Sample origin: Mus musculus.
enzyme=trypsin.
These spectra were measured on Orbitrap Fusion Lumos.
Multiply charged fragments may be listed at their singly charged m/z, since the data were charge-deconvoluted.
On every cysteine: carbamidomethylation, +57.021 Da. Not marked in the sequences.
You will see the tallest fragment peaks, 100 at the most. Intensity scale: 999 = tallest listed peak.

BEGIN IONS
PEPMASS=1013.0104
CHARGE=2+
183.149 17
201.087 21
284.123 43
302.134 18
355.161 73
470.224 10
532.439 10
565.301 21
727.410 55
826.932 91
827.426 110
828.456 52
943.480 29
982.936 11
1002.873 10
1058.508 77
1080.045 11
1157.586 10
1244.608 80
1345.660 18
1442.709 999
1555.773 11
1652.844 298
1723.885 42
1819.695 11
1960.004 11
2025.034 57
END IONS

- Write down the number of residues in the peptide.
  19 residues long.

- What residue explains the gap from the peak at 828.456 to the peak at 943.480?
  The observed gap, 115.024, agrees with the residue mass of aspartate (D), 115.027.

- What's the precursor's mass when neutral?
  Applying (m/z − 1.00728) × 2 yields 2024.006 Da.

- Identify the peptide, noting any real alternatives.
  - AETAPLPTSVDDTPEVLNR 99%

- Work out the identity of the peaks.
  * 727.410 = y6
* 828.456 = y7
* 943.480 = y8
* 1058.508 = y9
* 1157.586 = y10
* 1244.608 = y11
* 1345.660 = y12
* 1442.709 = y13
* 1652.844 = y15
* 826.932 = y15(2+)
* 1723.885 = y16
* 201.087 = b2
* 302.134 = b3
* 470.224 = b5
* 284.123 = b3-H2O
* 355.161 = b4-H2O
* 565.301 = b6-H2O
* 827.426 = y15(2+) M+1

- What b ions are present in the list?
  b2, b3 and b5.